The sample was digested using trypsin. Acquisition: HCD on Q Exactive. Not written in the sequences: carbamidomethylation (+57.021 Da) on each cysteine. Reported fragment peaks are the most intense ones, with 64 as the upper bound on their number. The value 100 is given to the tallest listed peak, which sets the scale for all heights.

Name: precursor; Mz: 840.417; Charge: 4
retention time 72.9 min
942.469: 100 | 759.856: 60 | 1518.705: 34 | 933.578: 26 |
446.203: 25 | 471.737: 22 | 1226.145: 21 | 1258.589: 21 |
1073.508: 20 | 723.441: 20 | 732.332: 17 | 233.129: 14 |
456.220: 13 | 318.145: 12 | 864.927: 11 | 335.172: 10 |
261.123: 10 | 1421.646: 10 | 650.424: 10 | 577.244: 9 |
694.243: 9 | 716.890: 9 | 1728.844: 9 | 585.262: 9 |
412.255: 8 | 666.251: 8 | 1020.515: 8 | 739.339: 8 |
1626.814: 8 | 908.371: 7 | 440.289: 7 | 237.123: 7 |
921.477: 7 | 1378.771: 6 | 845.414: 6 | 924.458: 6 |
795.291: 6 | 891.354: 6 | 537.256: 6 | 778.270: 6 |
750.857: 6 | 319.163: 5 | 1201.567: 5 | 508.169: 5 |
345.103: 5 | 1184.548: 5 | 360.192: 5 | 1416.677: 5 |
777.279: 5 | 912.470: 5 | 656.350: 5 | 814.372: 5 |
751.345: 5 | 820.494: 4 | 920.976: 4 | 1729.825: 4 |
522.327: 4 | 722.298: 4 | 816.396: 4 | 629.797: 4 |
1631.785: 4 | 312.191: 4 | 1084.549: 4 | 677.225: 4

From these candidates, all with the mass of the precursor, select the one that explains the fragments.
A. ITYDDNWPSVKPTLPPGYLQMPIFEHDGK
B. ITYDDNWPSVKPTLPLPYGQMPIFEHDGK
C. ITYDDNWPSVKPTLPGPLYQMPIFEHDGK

Answer: B

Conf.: 0.99
Peak assignments:
mz,ion
233.13,int(PY-CO)
261.12,int(PY)
312.19,int(PTL)
318.15,int(PYG)
319.16,y3+
345.10,int(DDN)
360.19,b3-H2O+
412.26,int(PSVK)
440.29,int(KPTL)
446.20,int(PYGQ)
456.22,y4+
471.74,y8++
508.17,int(YDDN)
522.33,int(PTLPL)
537.26,y9++
577.24,int(PYGQM)
585.26,y5+
629.80,y11++
722.30,b6+
732.33,y6+
739.34,int(PIFEHD)
750.86,b13-NH3++
751.35,y13-NH3++
759.86,y13++
816.40,y14++
845.41,y7+
864.93,y15++
891.35,b7-NH3+
908.37,b7+
912.47,b16-NH3++
920.98,b16++
921.48,b16++ iso1
924.46,y8-H2O+
942.47,y8+
1020.52,y18++
1073.51,y9+
1184.55,y10-NH3+
1201.57,y10+
1226.15,y22++
1258.59,y11+
1416.68,b12+
1421.65,y12+
1518.71,y13+
1631.79,y14+
1728.84,y15+